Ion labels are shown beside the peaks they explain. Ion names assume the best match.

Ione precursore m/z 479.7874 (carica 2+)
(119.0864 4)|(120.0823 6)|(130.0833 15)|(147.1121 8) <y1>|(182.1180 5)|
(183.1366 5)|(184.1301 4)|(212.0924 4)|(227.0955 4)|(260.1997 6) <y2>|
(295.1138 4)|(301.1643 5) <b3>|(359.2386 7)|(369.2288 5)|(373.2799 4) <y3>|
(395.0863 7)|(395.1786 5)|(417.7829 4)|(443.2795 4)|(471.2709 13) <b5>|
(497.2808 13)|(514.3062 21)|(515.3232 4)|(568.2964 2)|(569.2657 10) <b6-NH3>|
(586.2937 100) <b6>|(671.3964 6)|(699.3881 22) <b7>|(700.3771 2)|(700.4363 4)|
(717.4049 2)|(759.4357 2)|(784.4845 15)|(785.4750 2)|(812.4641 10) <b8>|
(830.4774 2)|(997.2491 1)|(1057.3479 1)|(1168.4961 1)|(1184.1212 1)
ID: RSGLGDILK
How sure: 98%
Modifications: none; Calculated monoisotopic mass: 957.5607 Da; Backbone bonds with an ion: 5 of 8; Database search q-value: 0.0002; Residues the ladder does not order: R1-G3, L4-G5

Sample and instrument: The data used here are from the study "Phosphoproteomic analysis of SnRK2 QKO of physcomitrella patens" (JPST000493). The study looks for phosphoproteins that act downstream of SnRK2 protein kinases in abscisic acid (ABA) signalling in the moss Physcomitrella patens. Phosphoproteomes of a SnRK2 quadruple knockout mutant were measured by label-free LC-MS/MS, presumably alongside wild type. Phosphopeptide analysis by LC-MS/MS on a TripleTOF 5600; identification with Mascot and label-free quantification with Skyline. Experimental condition: organism: Physcomitrella patens. The peptides come from proteins digested with trypsin. The peptides were measured on TripleTOF 5600.